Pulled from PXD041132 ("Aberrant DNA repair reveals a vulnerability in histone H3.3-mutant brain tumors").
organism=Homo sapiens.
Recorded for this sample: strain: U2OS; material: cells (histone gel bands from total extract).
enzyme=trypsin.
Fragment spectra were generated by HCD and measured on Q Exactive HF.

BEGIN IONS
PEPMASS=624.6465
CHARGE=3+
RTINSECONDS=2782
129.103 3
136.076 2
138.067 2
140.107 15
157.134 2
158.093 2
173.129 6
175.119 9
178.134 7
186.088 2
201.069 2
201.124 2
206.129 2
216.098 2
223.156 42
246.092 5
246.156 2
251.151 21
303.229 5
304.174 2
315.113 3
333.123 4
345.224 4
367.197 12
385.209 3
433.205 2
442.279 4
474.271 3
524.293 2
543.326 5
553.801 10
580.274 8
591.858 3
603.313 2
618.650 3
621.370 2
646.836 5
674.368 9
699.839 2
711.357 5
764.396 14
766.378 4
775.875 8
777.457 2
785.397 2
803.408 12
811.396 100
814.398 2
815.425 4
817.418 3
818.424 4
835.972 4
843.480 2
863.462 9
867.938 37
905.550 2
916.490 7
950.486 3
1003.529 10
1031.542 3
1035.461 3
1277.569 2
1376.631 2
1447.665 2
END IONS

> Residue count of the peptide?
Length: 15 residues.

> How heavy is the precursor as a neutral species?
Mass (neutral) 1870.918 Da, computed as (m/z − 1.00728) × 3.

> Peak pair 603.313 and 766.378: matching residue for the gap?
The interval measures 163.065 and matches tyrosine (Y), residue mass 163.063.

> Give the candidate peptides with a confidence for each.
* HIAEEADRK(+56.03)YEEVAR	very likely

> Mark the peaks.
136.076 = imm. Y; 158.093 = y1-NH3; 175.119 = y1; 223.156 = a2; 246.156 = y2; 251.151 = b2; 304.174 = b3-H2O; 345.224 = y3; 474.271 = y4; 553.801 = y8++; 580.274 = b5; 603.313 = y5; 618.650 = p-H2O+++; 646.836 = y10++; 699.839 = b11++; 711.357 = y11++; 766.378 = y6; 775.875 = y12++; 811.396 = y13++; 867.938 = y14++; 950.486 = y7

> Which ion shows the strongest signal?
The identity of the m/z 811.396 peak is y13++: the last 13 residues (AEEADRKYEEVAR), charge 2+.

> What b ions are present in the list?
b2, b5 and b11.

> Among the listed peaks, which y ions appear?
y1, y2, y3, y4, y5, y6, y7, y8, y10, y11, y12, y13 and y14.